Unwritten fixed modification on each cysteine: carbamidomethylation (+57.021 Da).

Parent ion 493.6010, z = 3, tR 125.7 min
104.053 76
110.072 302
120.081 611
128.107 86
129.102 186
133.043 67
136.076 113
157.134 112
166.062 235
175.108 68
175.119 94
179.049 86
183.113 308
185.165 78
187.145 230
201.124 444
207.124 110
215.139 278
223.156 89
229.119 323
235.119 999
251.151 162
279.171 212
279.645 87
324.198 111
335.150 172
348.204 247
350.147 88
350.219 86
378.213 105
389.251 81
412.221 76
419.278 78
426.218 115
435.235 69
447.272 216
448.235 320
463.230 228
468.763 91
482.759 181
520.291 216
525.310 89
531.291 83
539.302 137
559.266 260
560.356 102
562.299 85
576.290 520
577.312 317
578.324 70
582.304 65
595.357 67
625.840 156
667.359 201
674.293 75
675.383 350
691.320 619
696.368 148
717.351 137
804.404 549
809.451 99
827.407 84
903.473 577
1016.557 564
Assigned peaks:
235.119  internal PH
691.320  y5
903.473  y7
1016.557  y8
804.404  y6
576.290  y4
201.124  a2
675.383  b6
229.119  b2
448.235  y3
577.312  y9++
110.072  immonium H
559.266  y4-NH3
348.204  internal PHL
463.230  b4
447.272  internal PHLV
335.150  y2
251.151  internal HL
625.840  y10++
207.124  internal PH-CO
560.356  internal PHLVL
223.156  internal HL-CO
350.147  internal DPH
179.049  y1
350.219  internal HLV
674.293  y5-NH3
435.235  a4
133.043  immonium C(cam)
Possible peptides:
1) LDPHLVLDQLRC (prob. 0.99)
Elemental formula: C64H107N19O19S
Error: +6.8 ppm

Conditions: Sample: Homo sapiens. Recorded for this sample: material: stimulated saliva; extract: LysC and trypsin digest; method: nano-LC C18 reversed phase, Q Exactive HF, top12 DDA HCD. These are HCD spectra.